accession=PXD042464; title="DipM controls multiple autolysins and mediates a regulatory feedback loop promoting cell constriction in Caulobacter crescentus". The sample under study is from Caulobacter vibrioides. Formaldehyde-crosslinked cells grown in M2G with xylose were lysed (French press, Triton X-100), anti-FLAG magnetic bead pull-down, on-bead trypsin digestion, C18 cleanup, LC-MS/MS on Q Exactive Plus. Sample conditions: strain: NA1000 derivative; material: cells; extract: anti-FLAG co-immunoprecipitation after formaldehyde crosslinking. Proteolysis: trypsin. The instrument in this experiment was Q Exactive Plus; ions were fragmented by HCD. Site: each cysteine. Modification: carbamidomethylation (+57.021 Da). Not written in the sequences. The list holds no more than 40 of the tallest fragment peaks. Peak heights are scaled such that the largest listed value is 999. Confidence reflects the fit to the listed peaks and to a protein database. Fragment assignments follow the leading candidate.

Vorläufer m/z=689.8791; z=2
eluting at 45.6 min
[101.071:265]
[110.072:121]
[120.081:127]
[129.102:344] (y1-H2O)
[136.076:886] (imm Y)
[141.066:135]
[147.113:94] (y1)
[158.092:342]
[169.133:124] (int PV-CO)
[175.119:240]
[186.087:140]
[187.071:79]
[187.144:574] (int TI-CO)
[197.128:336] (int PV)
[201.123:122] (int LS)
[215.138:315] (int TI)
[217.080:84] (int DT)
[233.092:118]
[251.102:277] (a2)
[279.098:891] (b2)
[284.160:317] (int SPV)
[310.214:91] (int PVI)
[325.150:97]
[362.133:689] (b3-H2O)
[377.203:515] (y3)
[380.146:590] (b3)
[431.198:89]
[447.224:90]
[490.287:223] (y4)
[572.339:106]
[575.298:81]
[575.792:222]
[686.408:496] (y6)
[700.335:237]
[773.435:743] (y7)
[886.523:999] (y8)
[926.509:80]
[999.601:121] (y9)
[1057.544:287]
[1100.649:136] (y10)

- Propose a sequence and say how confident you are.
  YDTILSPVITEK (firm)

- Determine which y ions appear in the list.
  y1, y3, y4, y6, y7, y8, y9 and y10.